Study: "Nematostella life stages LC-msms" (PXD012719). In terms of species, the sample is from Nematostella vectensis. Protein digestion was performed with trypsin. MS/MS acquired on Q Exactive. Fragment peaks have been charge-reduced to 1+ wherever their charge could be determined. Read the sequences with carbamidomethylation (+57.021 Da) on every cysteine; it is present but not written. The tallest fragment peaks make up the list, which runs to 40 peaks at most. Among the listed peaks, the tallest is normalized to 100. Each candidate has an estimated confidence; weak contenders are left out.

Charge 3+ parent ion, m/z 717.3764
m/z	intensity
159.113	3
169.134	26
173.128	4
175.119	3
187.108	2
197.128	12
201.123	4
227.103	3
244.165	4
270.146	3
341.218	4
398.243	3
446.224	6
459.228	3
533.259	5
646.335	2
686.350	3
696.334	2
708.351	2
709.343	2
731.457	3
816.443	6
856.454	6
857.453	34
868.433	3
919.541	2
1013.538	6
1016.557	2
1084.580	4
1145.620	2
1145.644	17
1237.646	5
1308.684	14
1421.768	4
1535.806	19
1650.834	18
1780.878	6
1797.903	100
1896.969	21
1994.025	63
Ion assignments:
- y2, 244.165
- y3, 341.218
- y4, 398.243
- y8, 868.433
- y11, 1237.646
- y12, 1308.684
- y13, 1421.768
- y14, 1535.806
- y15, 1650.834
- y16, 1797.903
- y17, 1896.969
- y18, 1994.025
- y12-NH3(2+), 646.335
- y16-NH3, 1780.878
- internal VP-CO, 169.134
- internal VP, 197.128
- internal PVFDNL, 686.350
Top candidate: GVPVFDNLAVNRPCVNGPPK (prob. 0.99)
Molecular formula: C95H152N28O27S; Precursor error: -1.3 ppm; Cleavages seen: 12 of 19; Observed mass: 2149.107 Da